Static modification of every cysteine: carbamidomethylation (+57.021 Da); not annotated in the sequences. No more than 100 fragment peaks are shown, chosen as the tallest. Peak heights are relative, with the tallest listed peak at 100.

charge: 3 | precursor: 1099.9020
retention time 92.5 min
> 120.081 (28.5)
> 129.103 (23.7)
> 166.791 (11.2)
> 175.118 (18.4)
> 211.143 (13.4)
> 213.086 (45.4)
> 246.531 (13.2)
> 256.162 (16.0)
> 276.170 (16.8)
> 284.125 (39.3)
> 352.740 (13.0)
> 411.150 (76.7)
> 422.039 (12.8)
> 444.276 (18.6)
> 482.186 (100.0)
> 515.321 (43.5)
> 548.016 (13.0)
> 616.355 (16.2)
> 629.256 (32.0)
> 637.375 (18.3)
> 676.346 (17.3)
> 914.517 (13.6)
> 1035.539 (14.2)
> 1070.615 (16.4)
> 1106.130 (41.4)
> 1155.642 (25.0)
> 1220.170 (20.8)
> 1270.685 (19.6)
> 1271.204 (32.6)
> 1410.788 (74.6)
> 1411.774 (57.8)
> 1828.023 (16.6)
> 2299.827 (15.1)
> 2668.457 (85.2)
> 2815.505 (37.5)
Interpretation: [-17.0265]-QSPDAFETEVAAQLAAFKPIGGEIEVTPSALK
Assignment confidence: probable, 90%
Modifications: cyclisation to pyroglutamate on the N-terminus | Molecular formula: C149H233N35O49 | Share of listed intensity explained: 63% | Protein match: Partitioning defective 3 homolog B (PARD3B, Q8TEW8) | Position in protein: 99-130 | Organism: Homo sapiens | Neutral mass: 3296.684 Da | Residues whose order the peaks leave open: Q1-D4, A12-L14, A15-K18, P19-V26, P28-K32
Peak labels: {"Imm-F": 120.081, "y1-H2O": 129.103, "PI internal": 211.143, "PD internal": 213.086, "FK internal": 276.170, "PDA internal": 284.125, "b4": 411.150, "b5": 482.186, "y5": 515.321, "y6": 616.355, "b6": 629.256, "y18²⁺": 914.517, "y21²⁺": 1070.615, "y22²⁺": 1106.130, "y23²⁺": 1155.642, "y24²⁺": 1220.170, "y25²⁺": 1270.685, "y14": 1410.788, "y18": 1828.023}

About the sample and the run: Species of origin: Homo sapiens. Sample details: material: laser-microdissected glomeruli (FFPE kidney biopsy). Proteins were proteolysed with trypsin.